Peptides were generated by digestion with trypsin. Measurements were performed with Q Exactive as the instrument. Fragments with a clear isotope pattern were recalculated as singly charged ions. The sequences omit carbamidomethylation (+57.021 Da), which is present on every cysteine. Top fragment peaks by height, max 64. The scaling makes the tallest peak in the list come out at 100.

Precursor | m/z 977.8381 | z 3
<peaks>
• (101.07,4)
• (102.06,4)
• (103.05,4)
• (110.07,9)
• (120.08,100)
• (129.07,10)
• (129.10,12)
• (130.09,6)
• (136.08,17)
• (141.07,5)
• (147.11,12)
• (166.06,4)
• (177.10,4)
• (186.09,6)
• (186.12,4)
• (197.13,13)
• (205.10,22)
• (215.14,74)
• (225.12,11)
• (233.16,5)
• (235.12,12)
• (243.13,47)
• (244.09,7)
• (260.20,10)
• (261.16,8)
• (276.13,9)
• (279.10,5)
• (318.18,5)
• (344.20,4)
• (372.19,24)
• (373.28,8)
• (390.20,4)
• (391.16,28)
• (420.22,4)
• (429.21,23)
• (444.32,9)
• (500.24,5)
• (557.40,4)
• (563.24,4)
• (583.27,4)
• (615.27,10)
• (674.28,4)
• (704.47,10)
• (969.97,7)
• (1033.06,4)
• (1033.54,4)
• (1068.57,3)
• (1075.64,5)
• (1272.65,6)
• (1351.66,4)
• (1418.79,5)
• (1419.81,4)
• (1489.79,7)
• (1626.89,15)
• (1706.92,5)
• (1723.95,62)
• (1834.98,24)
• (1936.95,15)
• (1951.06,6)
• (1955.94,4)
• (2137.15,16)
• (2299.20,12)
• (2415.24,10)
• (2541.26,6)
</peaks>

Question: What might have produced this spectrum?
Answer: ELFGADYANVQPHAGSQANSAVFLALLK
Probability correct: 99%

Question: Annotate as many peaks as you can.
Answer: imm(Q) (101.07); a1 (102.06); imm(H) (110.07); imm(F) (120.08); internal GA (129.07); y1-H2O (129.10); y1-NH3 (130.09); imm(Y) (136.08); y1 (147.11); internal FG-CO (177.10); internal AN (186.09); internal FG (205.10); a2 (215.14); b2-H2O (225.12); internal LF-CO (233.16); internal PH (235.12); b2 (243.13); internal GAD (244.09); y2 (260.20); internal LF (261.16); internal FGA (276.13); internal DY (279.10); internal LFG (318.18); b3-H2O (372.19); y3 (373.28); b3 (390.20); internal FGAD (391.16); b4-H2O (429.21); y4 (444.32); b5-H2O (500.24); y5 (557.40); b6-H2O (615.27); y6 (704.47); y20^2+ (1033.06); y21^2+ (1068.57); y10 (1075.64); y14 (1418.79); y16 (1626.89); y17-NH3 (1706.92); y17 (1723.95); y18-NH3 (1834.98); y19 (1951.06); y22 (2299.20)

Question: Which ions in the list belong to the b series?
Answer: b2 and b3.

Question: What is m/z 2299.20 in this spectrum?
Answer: The peak at m/z 2299.20 is y22: the last 22 residues (YANVQPHAGSQANSAVFLALLK), charge 1+.